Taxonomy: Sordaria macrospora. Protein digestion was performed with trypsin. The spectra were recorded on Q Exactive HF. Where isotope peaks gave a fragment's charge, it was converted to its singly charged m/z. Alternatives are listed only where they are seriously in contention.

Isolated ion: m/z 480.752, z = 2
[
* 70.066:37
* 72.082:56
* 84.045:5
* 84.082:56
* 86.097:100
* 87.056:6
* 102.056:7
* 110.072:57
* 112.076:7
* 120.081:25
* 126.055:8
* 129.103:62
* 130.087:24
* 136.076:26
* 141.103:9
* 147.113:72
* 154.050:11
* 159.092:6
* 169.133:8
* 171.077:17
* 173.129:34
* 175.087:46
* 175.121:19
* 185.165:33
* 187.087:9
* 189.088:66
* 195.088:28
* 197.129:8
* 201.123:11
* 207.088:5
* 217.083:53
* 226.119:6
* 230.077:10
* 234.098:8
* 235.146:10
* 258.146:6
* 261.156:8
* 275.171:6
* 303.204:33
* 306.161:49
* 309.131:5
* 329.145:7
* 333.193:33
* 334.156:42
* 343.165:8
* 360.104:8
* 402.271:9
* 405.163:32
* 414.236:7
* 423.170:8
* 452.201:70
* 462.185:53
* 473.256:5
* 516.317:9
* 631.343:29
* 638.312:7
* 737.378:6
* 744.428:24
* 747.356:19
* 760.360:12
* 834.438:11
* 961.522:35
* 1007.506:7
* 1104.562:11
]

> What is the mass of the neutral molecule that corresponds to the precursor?
959.489 Da, calculated as (m/z − 1.00728) × 2.

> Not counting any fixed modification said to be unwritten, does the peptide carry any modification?
Yes, modified as follows: formylation on K7.

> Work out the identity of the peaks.
- 147.113: y1
- 303.204: y2
- 402.271: y3
- 516.317: y4
- 631.343: y5
- 744.428: y6
- 217.083: b2
- 129.103: y1-H2O
- 130.087: y1-NH3
- 189.088: a2
- 329.145: DNV internal
- 343.165: IDN internal
- 72.082: immonium V
- 84.045: immonium E-H2O
- 84.082: immonium K-NH3
- 86.097: immonium L/I
- 87.056: immonium N
- 102.056: immonium E

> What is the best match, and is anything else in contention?
- SEIDNVK(fo)K (90%)

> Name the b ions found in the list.
b2.

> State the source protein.
Keratin, type II cytoskeletal 1 (KRT1, P04264, Homo sapiens), residues 410 to 417.

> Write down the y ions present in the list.
y1, y2, y3, y4, y5 and y6.